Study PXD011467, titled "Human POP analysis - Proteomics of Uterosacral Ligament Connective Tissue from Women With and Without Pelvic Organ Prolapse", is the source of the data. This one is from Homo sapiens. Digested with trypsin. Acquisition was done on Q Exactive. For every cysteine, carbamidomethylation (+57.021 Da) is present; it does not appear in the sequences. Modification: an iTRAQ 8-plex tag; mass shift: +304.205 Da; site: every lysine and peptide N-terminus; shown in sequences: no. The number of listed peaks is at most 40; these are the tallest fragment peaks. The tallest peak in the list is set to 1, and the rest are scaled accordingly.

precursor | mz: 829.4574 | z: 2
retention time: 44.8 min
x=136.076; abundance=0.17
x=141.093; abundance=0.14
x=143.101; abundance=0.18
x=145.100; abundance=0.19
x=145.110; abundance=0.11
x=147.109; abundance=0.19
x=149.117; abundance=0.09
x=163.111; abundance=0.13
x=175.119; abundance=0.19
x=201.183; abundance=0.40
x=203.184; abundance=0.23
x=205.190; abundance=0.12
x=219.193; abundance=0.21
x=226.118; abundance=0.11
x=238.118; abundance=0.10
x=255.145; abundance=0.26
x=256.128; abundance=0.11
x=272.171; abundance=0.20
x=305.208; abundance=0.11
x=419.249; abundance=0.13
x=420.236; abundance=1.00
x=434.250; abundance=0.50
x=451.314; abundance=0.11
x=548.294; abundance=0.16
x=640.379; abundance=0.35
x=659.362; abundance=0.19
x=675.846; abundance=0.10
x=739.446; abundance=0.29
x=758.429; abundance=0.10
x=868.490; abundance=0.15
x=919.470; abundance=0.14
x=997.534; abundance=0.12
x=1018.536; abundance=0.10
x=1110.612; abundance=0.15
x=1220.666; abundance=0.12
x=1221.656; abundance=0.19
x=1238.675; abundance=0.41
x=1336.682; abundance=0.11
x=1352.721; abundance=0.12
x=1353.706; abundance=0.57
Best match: N[Deamidated]QLEEVPSALPR (prob. 99%)
Modified residues: deamidation on N1
Calculated mass: 1656.8990 Da
Intensity explained: 48%
Bond coverage: 8 of 11
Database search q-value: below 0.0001
Organism: Homo sapiens
Neutral mass: 1656.900 Da
Order not fixed by the main ion series: P7-L10
Assignments:
x=136.076; abundance=0.17; id=unassigned
x=141.093; abundance=0.14; id=unassigned
x=143.101; abundance=0.18; id=unassigned
x=145.100; abundance=0.19; id=unassigned
x=145.110; abundance=0.11; id=unassigned
x=147.109; abundance=0.19; id=unassigned
x=149.117; abundance=0.09; id=unassigned
x=163.111; abundance=0.13; id=unassigned
x=175.119; abundance=0.19; id=y1
x=201.183; abundance=0.40; id=unassigned
x=203.184; abundance=0.23; id=unassigned
x=205.190; abundance=0.12; id=unassigned
x=219.193; abundance=0.21; id=unassigned
x=226.118; abundance=0.11; id=unassigned
x=238.118; abundance=0.10; id=internal PSA-H2O
x=255.145; abundance=0.26; id=y2-NH3
x=256.128; abundance=0.11; id=internal PSA
x=272.171; abundance=0.20; id=y2
x=305.208; abundance=0.11; id=unassigned
x=419.249; abundance=0.13; id=unassigned
x=420.236; abundance=1.00; id=b1
x=434.250; abundance=0.50; id=unassigned
x=451.314; abundance=0.11; id=unassigned
x=548.294; abundance=0.16; id=b2
x=640.379; abundance=0.35; id=y6
x=659.362; abundance=0.19; id=unassigned
x=675.846; abundance=0.10; id=unassigned
x=739.446; abundance=0.29; id=y7
x=758.429; abundance=0.10; id=unassigned
x=868.490; abundance=0.15; id=y8
x=919.470; abundance=0.14; id=b5
x=997.534; abundance=0.12; id=y9
x=1018.536; abundance=0.10; id=b6
x=1110.612; abundance=0.15; id=y10
x=1220.666; abundance=0.12; id=y11-H2O
x=1221.656; abundance=0.19; id=y11-NH3
x=1238.675; abundance=0.41; id=y11
x=1336.682; abundance=0.11; id=unassigned
x=1352.721; abundance=0.12; id=unassigned
x=1353.706; abundance=0.57; id=unassigned